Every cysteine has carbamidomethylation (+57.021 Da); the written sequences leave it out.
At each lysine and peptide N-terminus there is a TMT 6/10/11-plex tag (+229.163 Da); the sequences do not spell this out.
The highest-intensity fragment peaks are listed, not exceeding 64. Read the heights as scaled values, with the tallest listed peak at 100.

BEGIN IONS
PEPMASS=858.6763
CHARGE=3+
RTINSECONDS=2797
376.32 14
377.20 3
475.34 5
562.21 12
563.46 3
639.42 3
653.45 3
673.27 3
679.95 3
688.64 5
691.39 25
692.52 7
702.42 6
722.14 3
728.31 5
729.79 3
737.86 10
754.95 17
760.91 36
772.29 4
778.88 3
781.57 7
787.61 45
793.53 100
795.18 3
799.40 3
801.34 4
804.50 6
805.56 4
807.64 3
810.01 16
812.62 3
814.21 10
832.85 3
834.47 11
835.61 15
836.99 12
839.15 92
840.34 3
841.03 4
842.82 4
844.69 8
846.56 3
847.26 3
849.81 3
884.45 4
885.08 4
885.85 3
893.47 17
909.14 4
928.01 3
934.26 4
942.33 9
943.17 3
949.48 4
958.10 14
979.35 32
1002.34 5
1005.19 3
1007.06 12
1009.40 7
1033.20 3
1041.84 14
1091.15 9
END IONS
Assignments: 376.32: y1 +K; 475.34: y2 +V; 562.21: y3 +S; 691.39: y4 +E; 804.50: y5 +I; 928.01: y14++; 737.86: b10++; 942.33: b13++ +S(+79.97)EI; 1007.06: b14++ +E; 653.45: b9-H3PO4++; 772.29: b11-H3PO4++; 836.99: b12-H3PO4++; 893.47: b13-H3PO4++; 958.10: b14-H3PO4++; 1091.15: b16-H2O++; 1041.84: b15-NH3++ or b15-H2O++; 377.20: y1 isotope; 692.52: y4 isotope
Putative peptide: RS(+79.97)S(+79.97)DTS(+79.97)GNEAS(+79.97)EIESVK - 0.40; RS(+79.97)S(+79.97)DT(+79.97)SGNEAS(+79.97)EIESVK - 0.20; RSS(+79.97)DT(+79.97)S(+79.97)GNEAS(+79.97)EIESVK - 0.20; RS(+79.97)SDT(+79.97)S(+79.97)GNEAS(+79.97)EIESVK - 0.15
Too few site-determining ions to place the modification firmly.
Protein: Centromere protein U (CENPU, Q71F23); Location: 106-122; Organism: Homo sapiens

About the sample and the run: organism=Homo sapiens. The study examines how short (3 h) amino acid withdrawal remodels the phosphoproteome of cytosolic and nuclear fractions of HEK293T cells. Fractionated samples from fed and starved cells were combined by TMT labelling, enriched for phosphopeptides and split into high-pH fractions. Recorded for this sample: strain: HEK293T; material: cells; extract: phosphopeptide enrichment (Fe-NTA); fraction: 2. Cleaved with trypsin. Tandem mass spectra were obtained on Orbitrap Fusion Lumos by means of CID fragmentation. Low-resolution MS/MS; allow 0.5 m/z on fragment masses.